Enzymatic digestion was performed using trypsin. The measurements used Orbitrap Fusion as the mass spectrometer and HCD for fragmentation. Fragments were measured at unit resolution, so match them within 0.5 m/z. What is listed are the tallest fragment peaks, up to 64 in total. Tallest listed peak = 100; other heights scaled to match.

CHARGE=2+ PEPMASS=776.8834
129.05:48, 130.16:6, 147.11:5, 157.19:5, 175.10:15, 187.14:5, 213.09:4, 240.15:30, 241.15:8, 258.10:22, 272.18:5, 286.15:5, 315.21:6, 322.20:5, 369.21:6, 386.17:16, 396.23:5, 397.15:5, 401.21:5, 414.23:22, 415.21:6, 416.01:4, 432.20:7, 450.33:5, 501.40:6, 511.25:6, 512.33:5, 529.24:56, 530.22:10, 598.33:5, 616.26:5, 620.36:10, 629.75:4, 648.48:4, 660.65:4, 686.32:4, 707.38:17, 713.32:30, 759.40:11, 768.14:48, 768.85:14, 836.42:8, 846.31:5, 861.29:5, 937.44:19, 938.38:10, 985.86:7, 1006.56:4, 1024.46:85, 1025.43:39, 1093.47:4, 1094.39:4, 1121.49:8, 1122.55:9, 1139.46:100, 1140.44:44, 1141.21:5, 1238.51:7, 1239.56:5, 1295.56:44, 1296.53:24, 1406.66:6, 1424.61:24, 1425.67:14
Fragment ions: {"y10": 1139.46, "y9": 1024.46, "b5": 529.24, "p-H2O++": 768.14, "y10 13C": 1140.44, "y12": 1295.56, "y9 13C": 1025.43, "b2-H2O": 240.15, "y13++": 713.32, "y12 13C": 1296.53, "y13": 1424.61, "b2": 258.10, "b4": 414.23, "y8": 937.44, "y6": 707.38, "a4": 386.17, "y1": 175.10, "y13 13C": 1425.67, "p-NH3++": 768.85, "b5 13C": 530.22, "y5": 620.36, "y8 13C": 938.38, "y10-NH3": 1122.55, "y7": 836.42, "y10-H2O": 1121.49, "y3-H2O": 432.20, "y11": 1238.51, "b5-H2O": 511.25, "b3": 315.21, "y13-H2O": 1406.66, "b4 13C": 415.21, "y2": 322.20, "y11 13C": 1239.56, "b4-NH3": 397.15, "b6": 616.26, "b6-H2O": 598.33, "y1-H2O": 157.19, "y3": 450.33, "b8": 846.31, "b4-H2O": 396.23, "y9-H2O": 1006.56, "y12++": 648.48}
Best match: KEGVN(+0.98)STESGLQFR
Confidence: secure, 99%
PTMs: deamidation on N5; Calculated mass: 1551.7529 Da; Precursor error: -0.4 ppm; Share of listed intensity explained: 83%; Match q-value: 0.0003; Neutral mass: 1551.752 Da